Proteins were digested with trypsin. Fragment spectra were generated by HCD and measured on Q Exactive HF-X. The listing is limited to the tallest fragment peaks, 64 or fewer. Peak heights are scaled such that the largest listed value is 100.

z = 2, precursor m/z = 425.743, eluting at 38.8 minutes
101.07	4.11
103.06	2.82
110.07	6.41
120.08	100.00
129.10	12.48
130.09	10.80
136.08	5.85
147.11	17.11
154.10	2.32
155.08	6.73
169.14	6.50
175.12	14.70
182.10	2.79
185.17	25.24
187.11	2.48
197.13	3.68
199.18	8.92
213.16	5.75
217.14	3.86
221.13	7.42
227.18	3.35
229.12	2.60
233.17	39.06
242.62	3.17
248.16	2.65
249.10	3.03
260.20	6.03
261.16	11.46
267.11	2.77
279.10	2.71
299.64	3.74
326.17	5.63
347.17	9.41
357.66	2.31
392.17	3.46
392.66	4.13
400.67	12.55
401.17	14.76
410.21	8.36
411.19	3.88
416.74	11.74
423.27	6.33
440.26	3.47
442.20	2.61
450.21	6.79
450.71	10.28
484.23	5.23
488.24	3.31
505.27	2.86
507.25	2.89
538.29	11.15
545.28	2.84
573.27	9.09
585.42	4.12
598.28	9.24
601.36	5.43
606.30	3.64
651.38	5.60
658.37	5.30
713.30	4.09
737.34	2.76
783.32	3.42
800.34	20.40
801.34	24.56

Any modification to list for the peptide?
Nope.

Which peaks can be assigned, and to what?
101.07 a1
129.10 y1-H2O
130.09 y1-NH3
136.08 Imm-Y
147.11 y1
182.10 b2-H2O
260.20 y2
410.21 b4-H2O
411.19 b4-NH3
416.74 parent-H2O^2
423.27 y3
538.29 y4
573.27 b5-H2O
651.38 y5

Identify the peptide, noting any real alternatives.
QALDYIK (prob. 99%)
Likely also present: FLIVSDNHGDR [z=3] - y1 175.12, b2 261.16, y3 347.17, y4 484.23, y5 598.28, y6 713.30, y7 800.34